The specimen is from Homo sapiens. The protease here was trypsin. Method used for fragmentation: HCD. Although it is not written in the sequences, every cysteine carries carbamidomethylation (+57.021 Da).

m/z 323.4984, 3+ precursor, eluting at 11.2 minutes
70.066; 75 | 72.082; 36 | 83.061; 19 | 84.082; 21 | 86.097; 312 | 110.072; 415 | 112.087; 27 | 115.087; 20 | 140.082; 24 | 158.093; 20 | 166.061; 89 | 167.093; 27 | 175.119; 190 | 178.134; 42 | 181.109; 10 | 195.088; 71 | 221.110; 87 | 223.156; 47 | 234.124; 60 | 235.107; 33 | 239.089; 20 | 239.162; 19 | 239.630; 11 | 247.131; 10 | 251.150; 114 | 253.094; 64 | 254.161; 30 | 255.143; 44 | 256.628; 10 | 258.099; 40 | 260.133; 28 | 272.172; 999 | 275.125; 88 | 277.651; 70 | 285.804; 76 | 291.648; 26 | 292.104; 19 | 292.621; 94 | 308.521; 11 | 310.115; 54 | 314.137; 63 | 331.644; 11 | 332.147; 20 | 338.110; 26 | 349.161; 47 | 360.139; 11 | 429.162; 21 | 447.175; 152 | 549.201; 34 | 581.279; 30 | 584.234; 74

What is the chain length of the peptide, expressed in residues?
Residue count: 8.

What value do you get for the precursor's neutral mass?
Neutral mass = 3 × (m/z − 1.00728) = 967.473 Da.

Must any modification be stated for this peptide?
No.

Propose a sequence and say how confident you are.
LHHGHDPR
ID confidence: firm

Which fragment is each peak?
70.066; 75 [Imm-P] | 72.082; 36 [n/a] | 83.061; 19 [n/a] | 84.082; 21 [n/a] | 86.097; 312 [Imm-L/I] | 110.072; 415 [Imm-H] | 112.087; 27 [Imm-R-NH3] | 115.087; 20 [n/a] | 140.082; 24 [n/a] | 158.093; 20 [y1-NH3] | 166.061; 89 [n/a] | 167.093; 27 [int(HG-CO)] | 175.119; 190 [y1] | 178.134; 42 [n/a] | 181.109; 10 [n/a] | 195.088; 71 [int(HG)] | 221.110; 87 [n/a] | 223.156; 47 [a2] | 234.124; 60 [n/a] | 235.107; 33 [n/a] | 239.089; 20 [n/a] | 239.162; 19 [n/a] | 239.630; 11 [n/a] | 247.131; 10 [int(HH-CO)] | 251.150; 114 [b2] | 253.094; 64 [int(HD)] | 254.161; 30 [y2-H2O] | 255.143; 44 [y2-NH3] | 256.628; 10 [n/a] | 258.099; 40 [n/a] | 260.133; 28 [n/a] | 272.172; 999 [y2] | 275.125; 88 [int(HH)] | 277.651; 70 [n/a] | 285.804; 76 [y7(3+)] | 291.648; 26 [b5(2+)] | 292.104; 19 [n/a] | 292.621; 94 [n/a] | 308.521; 11 [n/a] | 310.115; 54 [int(GHD)] | 314.137; 63 [n/a] | 331.644; 11 [n/a] | 332.147; 20 [int(HHG)] | 338.110; 26 [n/a] | 349.161; 47 [b6(2+)] | 360.139; 11 [n/a] | 429.162; 21 [n/a] | 447.175; 152 [int(HGHD)] | 549.201; 34 [n/a] | 581.279; 30 [y5] | 584.234; 74 [n/a]